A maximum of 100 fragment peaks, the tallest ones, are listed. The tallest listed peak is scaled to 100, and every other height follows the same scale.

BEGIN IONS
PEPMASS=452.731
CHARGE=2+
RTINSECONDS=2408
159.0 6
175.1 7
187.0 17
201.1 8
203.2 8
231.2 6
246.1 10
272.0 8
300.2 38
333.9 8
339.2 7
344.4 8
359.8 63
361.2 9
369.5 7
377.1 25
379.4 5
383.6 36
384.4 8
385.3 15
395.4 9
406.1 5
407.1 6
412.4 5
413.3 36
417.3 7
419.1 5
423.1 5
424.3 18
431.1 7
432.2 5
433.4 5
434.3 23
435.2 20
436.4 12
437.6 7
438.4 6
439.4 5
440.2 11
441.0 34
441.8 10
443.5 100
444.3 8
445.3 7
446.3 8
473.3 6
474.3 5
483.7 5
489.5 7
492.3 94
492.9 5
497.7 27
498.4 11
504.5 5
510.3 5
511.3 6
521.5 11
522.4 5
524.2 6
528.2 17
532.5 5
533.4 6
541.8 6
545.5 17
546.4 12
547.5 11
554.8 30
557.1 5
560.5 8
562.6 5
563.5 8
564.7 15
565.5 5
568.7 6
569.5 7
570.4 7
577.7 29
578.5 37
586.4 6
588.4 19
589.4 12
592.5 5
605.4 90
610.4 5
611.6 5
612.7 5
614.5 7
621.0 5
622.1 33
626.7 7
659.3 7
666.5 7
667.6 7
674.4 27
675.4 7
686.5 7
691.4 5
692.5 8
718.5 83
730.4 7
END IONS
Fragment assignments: 175.1 [y1], 246.1 [y2], 377.1 [y3], 492.3 [y4], 605.4 [y5], 718.5 [y6], 359.8 [y6^2+], 424.3 [y7^2+], 187.0 [b2], 300.2 [b3], 413.3 [b4], 528.2 [b5], 659.3 [b6], 730.4 [b7], 510.3 [b5-H2O], 385.3 [a4], 443.5 [precursor-H2O^2+]
Assignment: GELLDMAR
Est. probability: 99%
Intensity explained: 43%; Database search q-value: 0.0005; Precursor neutral mass: 903.447 Da

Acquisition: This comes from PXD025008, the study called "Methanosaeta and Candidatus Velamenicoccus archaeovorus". Metaproteomics of a methanogenic limonene-degrading enrichment culture containing Methanosaeta and the Omnitrophica (OP3) epibiont Candidatus Velamenicoccus archaeovorus, to study its predatory metabolism. Two replicate cultures were split by differential centrifugation into three cell fractions (10kS cells, 100S aggregates, 100S cells), each separated by SDS-PAGE into 10 gel slices. Protease: trypsin. How were the spectra acquired? On LTQ Orbitrap Velos, using CID. Fragment tolerance: 0.5 m/z.